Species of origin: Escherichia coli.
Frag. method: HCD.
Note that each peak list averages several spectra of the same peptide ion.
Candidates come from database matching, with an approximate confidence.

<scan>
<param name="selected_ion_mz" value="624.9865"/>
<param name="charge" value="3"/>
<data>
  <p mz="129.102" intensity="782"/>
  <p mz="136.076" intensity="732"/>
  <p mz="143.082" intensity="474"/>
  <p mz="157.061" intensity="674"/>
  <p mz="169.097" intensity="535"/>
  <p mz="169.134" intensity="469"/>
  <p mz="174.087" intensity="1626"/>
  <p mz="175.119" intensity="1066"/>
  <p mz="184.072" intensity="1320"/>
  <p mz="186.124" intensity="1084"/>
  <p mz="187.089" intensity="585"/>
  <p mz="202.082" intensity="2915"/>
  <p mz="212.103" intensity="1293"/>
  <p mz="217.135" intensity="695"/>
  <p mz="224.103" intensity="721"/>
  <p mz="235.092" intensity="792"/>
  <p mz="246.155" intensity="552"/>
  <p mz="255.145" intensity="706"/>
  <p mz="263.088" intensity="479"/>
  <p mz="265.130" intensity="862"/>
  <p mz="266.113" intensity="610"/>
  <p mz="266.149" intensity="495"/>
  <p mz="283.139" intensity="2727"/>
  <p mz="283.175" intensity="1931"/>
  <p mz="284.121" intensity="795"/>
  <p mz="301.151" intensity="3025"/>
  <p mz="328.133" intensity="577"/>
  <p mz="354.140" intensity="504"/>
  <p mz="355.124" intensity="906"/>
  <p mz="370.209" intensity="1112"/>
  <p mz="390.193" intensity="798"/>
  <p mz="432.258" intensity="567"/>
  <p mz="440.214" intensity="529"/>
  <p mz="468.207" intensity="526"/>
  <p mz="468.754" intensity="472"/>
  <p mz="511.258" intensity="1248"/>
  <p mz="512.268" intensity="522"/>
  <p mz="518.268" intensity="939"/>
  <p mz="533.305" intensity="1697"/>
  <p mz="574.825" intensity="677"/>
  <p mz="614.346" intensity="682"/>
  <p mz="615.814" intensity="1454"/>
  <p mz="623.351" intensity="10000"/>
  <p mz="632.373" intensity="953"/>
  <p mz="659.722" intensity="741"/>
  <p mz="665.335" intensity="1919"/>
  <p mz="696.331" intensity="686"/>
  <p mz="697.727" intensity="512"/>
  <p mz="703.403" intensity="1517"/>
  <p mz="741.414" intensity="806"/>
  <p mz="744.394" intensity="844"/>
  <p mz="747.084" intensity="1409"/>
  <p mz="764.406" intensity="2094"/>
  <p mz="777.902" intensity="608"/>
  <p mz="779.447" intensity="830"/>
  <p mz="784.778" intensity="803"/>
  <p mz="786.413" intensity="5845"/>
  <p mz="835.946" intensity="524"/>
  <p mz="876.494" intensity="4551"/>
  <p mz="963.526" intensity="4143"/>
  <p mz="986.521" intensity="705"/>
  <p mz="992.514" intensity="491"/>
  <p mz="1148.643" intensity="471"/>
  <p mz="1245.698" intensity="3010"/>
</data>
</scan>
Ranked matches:
- NSVPNDPK[Carboxymethyl]SPFVTSGIR: very high, 99%
Mods: carboxymethylation on K8
Chemical formula: C81H129N23O28
Matched intensity: 33%
Bonds covered: 9 of 16
Species: Escherichia coli
Assigned peaks:
  175.119 y1
  432.258 y4
  533.305 y5
  632.373 y6
  779.447 y7
  876.494 y8
  963.526 y9
  202.082 b2
  301.151 b3
  777.902 y14-H2O 2+
  184.072 b2-H2O
  283.139 b3-H2O
  284.121 b3-NH3
  174.087 a2
  518.268 internal K[Carboxymethyl]SPF